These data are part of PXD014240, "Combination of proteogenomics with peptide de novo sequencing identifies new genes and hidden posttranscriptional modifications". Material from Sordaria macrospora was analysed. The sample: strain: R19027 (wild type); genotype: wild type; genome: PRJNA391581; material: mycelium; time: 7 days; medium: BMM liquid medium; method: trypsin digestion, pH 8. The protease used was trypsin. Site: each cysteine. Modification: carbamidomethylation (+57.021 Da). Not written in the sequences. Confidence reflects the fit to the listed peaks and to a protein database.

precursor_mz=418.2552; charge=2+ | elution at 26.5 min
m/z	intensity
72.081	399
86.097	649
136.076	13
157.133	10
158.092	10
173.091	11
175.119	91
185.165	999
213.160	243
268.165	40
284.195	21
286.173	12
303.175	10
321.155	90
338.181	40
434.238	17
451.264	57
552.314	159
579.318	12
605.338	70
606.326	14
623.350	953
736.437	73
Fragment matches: 175.12 = y1, 338.18 = y2, 451.26 = y3, 552.31 = y4, 623.35 = y5, 736.44 = y6, 213.16 = b2, 284.20 = b3, 158.09 = y1-NH3, 321.16 = y2-NH3, 434.24 = y3-NH3, 605.34 = y5-H2O, 606.33 = y5-NH3, 303.18 = y5-H2O++, 185.17 = a2, 173.09 = internal AT, 268.17 = internal IAT-H2O, 286.17 = internal IAT, 72.08 = imm(V), 86.10 = imm(L/I), 136.08 = imm(Y)
Interpretation: VIATIYR, 0.99
Formula: C39H66N10O10
Calculated mass: 834.4963 Da
Precursor error: -0.6 ppm
Cleavages seen: 6 of 6
Source protein: Uncharacterized protein (SMACR_03336, A0A8S8ZG01)
Position in protein: 1610-1616
Protein's organism: Sordaria macrospora
Residues the ladder does not order: none